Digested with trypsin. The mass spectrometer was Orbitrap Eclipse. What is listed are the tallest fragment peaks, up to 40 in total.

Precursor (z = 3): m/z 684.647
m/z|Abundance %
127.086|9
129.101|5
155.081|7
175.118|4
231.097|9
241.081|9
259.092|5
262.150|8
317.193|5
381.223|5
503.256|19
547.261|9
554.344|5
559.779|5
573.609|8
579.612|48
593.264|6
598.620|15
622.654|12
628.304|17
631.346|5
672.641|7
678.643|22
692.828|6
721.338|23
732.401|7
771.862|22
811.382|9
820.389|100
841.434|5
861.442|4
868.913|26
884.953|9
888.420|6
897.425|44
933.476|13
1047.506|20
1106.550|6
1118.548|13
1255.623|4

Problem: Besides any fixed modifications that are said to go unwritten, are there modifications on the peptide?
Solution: No modification to report.

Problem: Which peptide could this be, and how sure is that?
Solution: EEGPPTGEHAGEETKGEAAR
Assignment confidence: secure

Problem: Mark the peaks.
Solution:
ion	m/z
y1	175.118
y3	317.193
y5	503.256
y6	631.346
y7	732.401
y8	861.442
y10	1047.506
y11	1118.548
y11++	559.779
y12++	628.304
y13++	692.828
y14++	721.338
y15++	771.862
y16++	820.389
y17++	868.913
y17+++	579.612
y18++	897.425
y18+++	598.620
b2	259.092
y16-H2O++	811.382
y18-H2O++	888.420
b2-H2O	241.081
b6-H2O	593.264
a2	231.097
precursor-H2O+++	678.643
internal GP-CO	127.086
internal GP	155.081